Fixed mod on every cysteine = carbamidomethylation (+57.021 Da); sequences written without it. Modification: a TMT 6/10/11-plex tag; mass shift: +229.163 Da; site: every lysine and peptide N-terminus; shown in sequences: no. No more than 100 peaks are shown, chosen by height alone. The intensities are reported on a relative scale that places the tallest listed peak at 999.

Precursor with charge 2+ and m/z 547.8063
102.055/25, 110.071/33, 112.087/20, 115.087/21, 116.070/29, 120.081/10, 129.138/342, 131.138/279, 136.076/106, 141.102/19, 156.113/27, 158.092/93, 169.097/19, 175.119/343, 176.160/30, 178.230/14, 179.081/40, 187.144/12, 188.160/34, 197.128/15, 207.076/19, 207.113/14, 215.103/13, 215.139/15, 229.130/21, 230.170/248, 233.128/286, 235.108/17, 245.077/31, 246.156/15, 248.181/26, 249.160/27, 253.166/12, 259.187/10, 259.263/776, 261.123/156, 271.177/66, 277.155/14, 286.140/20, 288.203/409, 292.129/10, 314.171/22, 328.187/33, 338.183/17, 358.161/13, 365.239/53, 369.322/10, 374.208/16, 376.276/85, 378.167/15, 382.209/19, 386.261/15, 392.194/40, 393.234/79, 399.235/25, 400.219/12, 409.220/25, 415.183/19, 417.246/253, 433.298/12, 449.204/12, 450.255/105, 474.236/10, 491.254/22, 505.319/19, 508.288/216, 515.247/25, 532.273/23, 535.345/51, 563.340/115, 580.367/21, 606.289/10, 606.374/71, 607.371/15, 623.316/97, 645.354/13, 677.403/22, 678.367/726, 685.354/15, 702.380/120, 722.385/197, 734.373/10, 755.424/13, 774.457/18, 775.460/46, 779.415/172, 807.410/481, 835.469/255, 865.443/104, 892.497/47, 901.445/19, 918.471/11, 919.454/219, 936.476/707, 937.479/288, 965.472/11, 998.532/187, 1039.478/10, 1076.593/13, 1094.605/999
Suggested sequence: YGLDELR
Match confidence: 99%
Alternative assignments: -
Monoisotopic mass: 1093.5971 Da | Bond coverage: 6 of 6 | Taxon: Bacillus subtilis
Interpreted peaks: 102.055 (imm. E), 112.087 (imm. R-NH3), 129.138 (tag reporter), 131.138 (tag reporter), 136.076 (imm. Y), 158.092 (y1-NH3), 175.119 (y1), 230.170 (tag ion), 271.177 (y2-NH3), 286.140 (int GLD), 288.203 (y2), 358.161 (int LDE), 365.239 (a1), 393.234 (b1), 399.235 (y3-H2O), 400.219 (y3-NH3), 415.183 (int GLDE), 417.246 (y3), 450.255 (b2), 515.247 (y4-NH3), 532.273 (y4), 535.345 (a3), 563.340 (b3), 645.354 (y5), 678.367 (b4), 685.354 (y6-NH3), 702.380 (y6), 779.415 (a5), 807.410 (b5), 1094.605 (p)

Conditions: Material from Bacillus subtilis PY79 was analysed. Experimental condition: strain: PY79; material: mature spores; extract: high pH reversed-phase peptide fraction; fraction: 2. Digestion of the proteins employed trypsin. Recorded on Orbitrap Fusion.